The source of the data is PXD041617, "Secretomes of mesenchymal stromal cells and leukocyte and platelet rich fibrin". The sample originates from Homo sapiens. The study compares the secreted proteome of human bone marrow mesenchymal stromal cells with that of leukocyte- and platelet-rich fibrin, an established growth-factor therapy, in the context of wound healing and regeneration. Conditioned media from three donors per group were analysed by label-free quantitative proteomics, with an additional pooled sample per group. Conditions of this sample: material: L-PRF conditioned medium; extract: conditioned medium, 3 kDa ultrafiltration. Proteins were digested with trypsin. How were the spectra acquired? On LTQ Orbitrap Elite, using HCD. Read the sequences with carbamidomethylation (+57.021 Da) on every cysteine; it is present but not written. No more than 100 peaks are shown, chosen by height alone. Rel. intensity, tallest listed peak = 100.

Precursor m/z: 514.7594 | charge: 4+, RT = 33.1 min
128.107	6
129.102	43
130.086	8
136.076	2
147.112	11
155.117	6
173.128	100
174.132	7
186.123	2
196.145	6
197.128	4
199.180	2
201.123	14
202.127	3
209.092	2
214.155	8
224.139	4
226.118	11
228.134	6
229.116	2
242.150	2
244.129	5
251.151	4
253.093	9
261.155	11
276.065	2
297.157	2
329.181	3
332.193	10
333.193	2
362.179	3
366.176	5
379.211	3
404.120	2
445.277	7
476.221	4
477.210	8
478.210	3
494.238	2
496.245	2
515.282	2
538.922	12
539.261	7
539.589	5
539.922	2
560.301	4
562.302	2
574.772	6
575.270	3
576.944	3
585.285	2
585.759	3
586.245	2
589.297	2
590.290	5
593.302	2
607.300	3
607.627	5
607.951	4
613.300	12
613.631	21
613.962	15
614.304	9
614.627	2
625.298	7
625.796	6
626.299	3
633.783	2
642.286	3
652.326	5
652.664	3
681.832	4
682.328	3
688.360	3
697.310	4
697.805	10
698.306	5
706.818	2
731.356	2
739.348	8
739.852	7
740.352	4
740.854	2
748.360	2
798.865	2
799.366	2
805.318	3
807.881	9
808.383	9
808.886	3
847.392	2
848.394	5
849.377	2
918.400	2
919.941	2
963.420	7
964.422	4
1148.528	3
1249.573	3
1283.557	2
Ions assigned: 147.112 (y1); 261.155 (y2); 332.193 (y3); 445.277 (y4); 560.301 (y5); 688.360 (y6); 848.394 (y7); 963.420 (y8); 1148.528 (y10); 574.772 (y10^2); 1249.573 (y11); 625.298 (y11^2); 681.832 (y12^2); 739.348 (y13^2); 807.881 (y14^2); 538.922 (y14^3); 652.326 (y17^3); 201.123 (b2); 329.181 (b3); 129.102 (y1-18); 130.086 (y1-17); 244.129 (y2-17); 798.865 (y14-18^2); 799.366 (y14-17^2); 919.941 (y16-17^2); 562.302 (b5-17); 173.128 (a2); 186.123 (int. GK); 214.155 (int. QI-28); 228.134 (int. VQ); 229.116 (int. DI); 242.150 (int. QI); 251.151 (int. IH); 253.093 (int. HD); 276.065 (int. DC); 366.176 (int. IHD); 379.211 (int. QIH); 404.120 (int. DCQ); 494.238 (int. QIHD); 174.132 (a2 13C); 202.127 (b2 13C); 333.193 (y3 13C); 539.261 (y14^3 13C); 575.270 (y10^2 13C); 625.796 (y11^2 13C); 626.299 (y11^2 13C2); 652.664 (y17^3 13C); 682.328 (y12^2 13C); 739.852 (y13^2 13C); 740.352 (y13^2 13C2); 740.854 (y13^2 13C3); 808.383 (y14^2 13C); 808.886 (y14^2 13C2); 964.422 (y8 13C)
Candidate: TVQIHDITGKDCQDIANK (99%)
Mods: only the fixed ones; Intensity explained: 66%; Bonds covered: 16 of 17; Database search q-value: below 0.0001; From protein: Fibrinogen gamma chain (FGG, P02679); Protein positions: 168-185; Precursor neutral mass: 2055.008 Da